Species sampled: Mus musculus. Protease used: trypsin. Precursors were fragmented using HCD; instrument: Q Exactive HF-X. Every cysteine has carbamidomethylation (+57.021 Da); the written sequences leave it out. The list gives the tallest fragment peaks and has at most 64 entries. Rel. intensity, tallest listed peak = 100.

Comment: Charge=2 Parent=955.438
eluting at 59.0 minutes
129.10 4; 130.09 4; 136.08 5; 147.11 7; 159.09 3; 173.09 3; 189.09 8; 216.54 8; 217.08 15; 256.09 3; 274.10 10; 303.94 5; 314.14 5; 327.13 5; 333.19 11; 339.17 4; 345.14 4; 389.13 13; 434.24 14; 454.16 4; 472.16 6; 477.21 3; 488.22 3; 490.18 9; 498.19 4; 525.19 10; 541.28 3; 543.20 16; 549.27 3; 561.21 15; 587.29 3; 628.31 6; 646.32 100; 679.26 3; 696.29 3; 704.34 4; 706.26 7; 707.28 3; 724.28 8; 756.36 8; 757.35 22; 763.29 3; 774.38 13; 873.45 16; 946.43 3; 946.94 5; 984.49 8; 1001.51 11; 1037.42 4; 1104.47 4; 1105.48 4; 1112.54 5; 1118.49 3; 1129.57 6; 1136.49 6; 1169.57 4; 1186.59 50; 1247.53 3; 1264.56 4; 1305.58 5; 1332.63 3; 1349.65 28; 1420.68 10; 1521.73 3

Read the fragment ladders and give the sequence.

The precursor m/z of 955.438 at charge 2+ translates to a neutral mass of 1908.861 Da.

y ladder from the C-terminus, baseline water + proton = 19.018:
y1 147.11: +128.09 = K
y2 333.19: +186.08 = W
y3 434.24: +101.05 = T
y4 549.27: +115.03 = perhaps D
y5 646.32: +97.05 = P
y6 774.38: +128.06 = Q
y7 873.45: +99.07 = V
y8 1001.51: +128.06 = Q
y9 1129.57: +128.06 = Q
y10 1186.59: +57.02 = G
y11 1349.65: +163.06 = Y
y12 1420.68: +71.03 = A
y13 1521.73: +101.05 = T
What is left from the last y ion to MH+: 388.14 = a gap that this step does not resolve

Here is the b series, read from the N-terminus and starting from a proton (1.007):
b2 217.08: +216.07 = possibly D + T, or E + S
b3 274.10: +57.02 = G
b4 389.13: +115.03 = D
b5 490.18: +101.05 = T
b6 561.21: +71.03 = A
b7 724.28: +163.07 = Y
b 1037.42: +313.14 = a gap that this step does not resolve
b 1136.49: +99.07 = V
b 1264.56: +128.07 = Q

Together the steps give <216.07>GDTAYGQQVQP<115.03>TWK, with each open stretch written as its mass.

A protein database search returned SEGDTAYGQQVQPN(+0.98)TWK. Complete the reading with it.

SE accounts for the 216.07 gap (calc. 216.075).
N(+0.98) accounts for the 115.03 gap (calc. 115.027).
The whole peptide comes to 1908.849 Da, against 1908.861 measured.

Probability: 0.99
Matched peaks:
* 129.10 = y1-H2O
* 130.09 = y1-NH3
* 136.08 = imm Y
* 147.11 = y1
* 159.09 = imm W
* 173.09 = internal-TA
* 189.09 = a2
* 217.08 = b2
* 256.09 = b3-H2O
* 274.10 = b3
* 333.19 = y2
* 345.14 = internal-GDTA
* 389.13 = b4
* 434.24 = y3
* 472.16 = b5-H2O
* 490.18 = b5
* 543.20 = b6-H2O
* 549.27 = y4
* 561.21 = b6
* 628.31 = y5-H2O
* 646.32 = y5
* 696.29 = a7
* 724.28 = b7
* 756.36 = y6-H2O
* 757.35 = y6-NH3
* 763.29 = b8-H2O
* 774.38 = y6
* 873.45 = y7
* 946.43 = prec-H2O^2+
* 946.94 = prec-H2O^2+ 13C
* 984.49 = y8-NH3
* 1001.51 = y8
* 1037.42 = b10
* 1112.54 = y9-NH3
* 1129.57 = y9
* 1136.49 = b11
* 1169.57 = y10-NH3
* 1186.59 = y10
* 1264.56 = b12
* 1332.63 = y11-NH3
* 1349.65 = y11
* 1420.68 = y12
* 1521.73 = y13